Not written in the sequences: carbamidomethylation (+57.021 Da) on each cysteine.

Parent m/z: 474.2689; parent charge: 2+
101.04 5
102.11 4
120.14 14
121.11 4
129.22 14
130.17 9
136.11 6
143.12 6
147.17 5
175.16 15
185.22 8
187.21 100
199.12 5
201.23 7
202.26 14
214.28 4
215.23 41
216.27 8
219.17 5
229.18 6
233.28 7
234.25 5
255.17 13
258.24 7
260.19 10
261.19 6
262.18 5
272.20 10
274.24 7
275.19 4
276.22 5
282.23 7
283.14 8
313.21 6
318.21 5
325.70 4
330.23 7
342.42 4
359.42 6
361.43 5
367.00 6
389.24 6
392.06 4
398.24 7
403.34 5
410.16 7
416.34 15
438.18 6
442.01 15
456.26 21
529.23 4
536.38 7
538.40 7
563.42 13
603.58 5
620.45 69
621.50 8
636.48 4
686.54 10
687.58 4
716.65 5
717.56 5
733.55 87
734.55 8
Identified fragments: y1 at 175.16, y2 at 272.20, y3 at 359.42, y4 at 416.34, y5 at 563.42, y6 at 620.45, y7 at 733.55, b2 at 215.23, y2-NH3 at 255.17, y4-H2O at 398.24, a2 at 187.21, imm(F) at 120.14, y6 M+1 at 621.50, y7 M+1 at 734.55
Leading candidate: TIIGFGSPR - confident, 99%
Formula: C43H70N12O12; Calculated mass: 946.5236 Da; Mass error: -0.4 ppm; Explained intensity: 55%; Bond coverage: 7 of 8; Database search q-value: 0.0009; Residues whose order the peaks leave open: T1-I2

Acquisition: For digestion, trypsin was used. The experiment used HCD for fragmentation. MS2 resolution: low (0.5 m/z tolerance).